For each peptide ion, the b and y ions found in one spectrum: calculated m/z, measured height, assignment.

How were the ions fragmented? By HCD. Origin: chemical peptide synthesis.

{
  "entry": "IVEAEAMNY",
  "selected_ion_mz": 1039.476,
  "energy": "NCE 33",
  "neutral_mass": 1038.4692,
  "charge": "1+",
  "data": {"182.081": [4, "y(1)"], "213.160": [100, "b(2)"], "296.124": [45, "y(2)"], "342.202": [99, "b(3)"], "413.239": [87, "b(4)"], "427.165": [10, "y(3)"], "498.202": [4, "y(4)"], "542.282": [69, "b(5)"], "613.319": [80, "b(6)"], "744.360": [8, "b(7)"], "858.403": [2, "b(8)"]}
}

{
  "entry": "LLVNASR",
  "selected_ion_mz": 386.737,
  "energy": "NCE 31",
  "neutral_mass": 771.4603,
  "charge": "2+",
  "data": {"175.119": [19, "y(1)"], "227.175": [24, "b(2)"], "262.151": [3, "y(2)"], "333.188": [9, "y(3)"], "447.231": [41, "y(4)"], "546.299": [100, "y(5)"], "659.383": [21, "y(6)"]}
}

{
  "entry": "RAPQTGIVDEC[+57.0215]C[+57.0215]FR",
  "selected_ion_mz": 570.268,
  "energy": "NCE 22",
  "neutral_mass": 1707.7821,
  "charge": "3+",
  "data": {"175.119": [7, "y(1)"], "227.132": [2, "b(4)^2+"], "228.146": [2, "b(2)"], "277.656": [3, "b(5)^2+"], "306.167": [19, "b(6)^2+"], "321.628": [5, "y(4)^2+"], "322.187": [6, "y(2)"], "362.709": [34, "b(7)^2+"], "386.149": [5, "y(5)^2+"], "412.243": [23, "b(8)^2+"], "443.663": [17, "y(6)^2+"], "453.257": [8, "b(4)"], "469.756": [6, "b(9)^2+"], "482.218": [11, "y(3)"], "493.197": [55, "y(7)^2+"], "534.278": [7, "b(10)^2+"], "549.739": [5, "y(8)^2+"], "554.305": [9, "b(5)"], "578.250": [2, "y(9)^2+"], "611.326": [85, "b(6)"], "614.293": [3, "b(11)^2+"], "628.774": [2, "y(10)^2+"], "642.249": [31, "y(4)"], "694.308": [1, "b(12)^2+"], "724.410": [100, "b(7)"], "741.329": [1, "y(12)^2+"], "767.842": [2, "b(13)^2+"], "771.291": [23, "y(5)"], "823.478": [15, "b(8)"], "886.318": [84, "y(6)"], "938.505": [5, "b(9)"], "985.387": [48, "y(7)"], "1067.548": [2, "b(10)"], "1098.471": [4, "y(8)"], "1155.492": [2, "y(9)"]}
}

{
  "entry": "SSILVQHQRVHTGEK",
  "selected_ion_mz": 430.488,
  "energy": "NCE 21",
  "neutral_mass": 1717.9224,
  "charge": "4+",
  "data": {"147.113": [1, "y(1)"], "175.071": [15, "b(2)"], "288.155": [2, "b(3)"], "333.177": [1, "y(3)"], "364.528": [1, "y(9)^3+"], "383.216": [1, "b(7)^2+"], "401.239": [1, "b(4)"], "407.215": [2, "y(10)^3+"], "413.730": [1, "y(7)^2+"], "429.242": [1, "b(11)^3+"], "434.225": [1, "y(4)"], "440.237": [19, "y(11)^3+"], "477.759": [3, "y(8)^2+"], "477.932": [70, "y(12)^3+"], "500.308": [1, "b(5)"], "515.627": [100, "y(13)^3+"], "524.946": [2, "b(14)^3+"], "544.637": [28, "y(14)^3+"], "546.289": [6, "y(9)^2+"], "571.283": [1, "y(5)"], "610.318": [10, "y(10)^2+"], "659.852": [20, "y(11)^2+"], "716.394": [12, "y(12)^2+"]}
}

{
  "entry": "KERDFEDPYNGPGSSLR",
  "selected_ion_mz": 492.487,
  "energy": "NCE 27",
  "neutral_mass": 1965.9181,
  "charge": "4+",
  "data": {"175.119": [13, "y(1)"], "231.637": [1, "y(4)^2+"], "265.140": [2, "b(4)^2+"], "288.203": [10, "y(2)"], "308.674": [84, "y(6)^2+"], "337.185": [22, "y(7)^2+"], "375.235": [28, "y(3)"], "403.196": [4, "b(6)^2+"], "451.202": [10, "b(11)^3+"], "460.709": [31, "b(7)^2+"], "462.267": [35, "y(4)"], "509.235": [51, "b(8)^2+"], "519.289": [100, "y(5)"], "590.767": [69, "b(9)^2+"], "616.341": [50, "y(6)"], "647.789": [14, "b(10)^2+"], "673.363": [28, "y(7)"], "676.299": [35, "b(11)^2+"], "753.336": [3, "b(13)^2+"], "787.406": [9, "y(8)"], "920.411": [11, "b(7)"]}
}

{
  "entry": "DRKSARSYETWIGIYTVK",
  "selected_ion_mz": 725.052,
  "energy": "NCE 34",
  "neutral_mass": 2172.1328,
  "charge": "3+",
  "data": {"147.113": [69, "y(1)"], "244.135": [4, "b(4)^2+"], "246.181": [25, "y(2)"], "272.135": [2, "b(2)"], "347.229": [14, "y(3)"], "510.292": [10, "y(4)"], "547.273": [8, "b(9)^2+"], "597.797": [7, "b(10)^2+"], "680.398": [7, "y(6)"], "690.836": [29, "b(11)^2+"], "747.378": [13, "b(12)^2+"], "775.889": [100, "b(13)^2+"], "832.431": [65, "b(14)^2+"], "913.963": [27, "b(15)^2+"], "951.510": [7, "y(16)^2+"], "964.487": [16, "b(16)^2+"], "964.496": [16, "b(8)"], "1014.021": [7, "b(17)^2+"]}
}

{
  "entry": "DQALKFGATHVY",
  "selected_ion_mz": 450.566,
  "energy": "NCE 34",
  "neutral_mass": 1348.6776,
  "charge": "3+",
  "data": {"182.081": [46, "y(1)"], "244.093": [100, "b(2)"], "281.150": [33, "y(2)"], "295.650": [4, "y(5)^2+"], "315.130": [33, "b(3)"], "324.161": [1, "y(6)^2+"], "397.695": [5, "y(7)^2+"], "416.222": [2, "b(8)^2+"], "418.208": [37, "y(3)"], "428.214": [5, "b(4)"], "461.743": [48, "y(8)^2+"], "518.285": [18, "y(9)^2+"], "519.256": [30, "y(4)"], "553.803": [15, "y(10)^2+"], "590.293": [16, "y(5)"], "647.315": [52, "y(6)"], "794.383": [63, "y(7)"], "922.478": [18, "y(8)"], "932.484": [3, "b(9)"]}
}

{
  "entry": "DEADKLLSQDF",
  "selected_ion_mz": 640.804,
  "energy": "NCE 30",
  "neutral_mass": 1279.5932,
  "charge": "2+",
  "data": {"166.086": [70, "y(1)"], "245.077": [100, "b(2)"], "281.113": [69, "y(2)"], "316.114": [13, "b(3)"], "393.206": [2, "b(7)^2+"], "409.172": [10, "y(3)"], "431.141": [13, "b(4)"], "436.722": [1, "b(8)^2+"], "496.204": [17, "y(4)"], "558.264": [2, "b(10)^2+"], "559.236": [13, "b(5)"], "609.288": [6, "y(5)"], "672.320": [46, "b(6)"], "722.372": [3, "y(6)"], "785.404": [56, "b(7)"], "850.467": [8, "y(7)"], "872.436": [20, "b(8)"], "965.494": [16, "y(8)"], "1000.495": [10, "b(9)"], "1036.531": [29, "y(9)"], "1115.521": [17, "b(10)"]}
}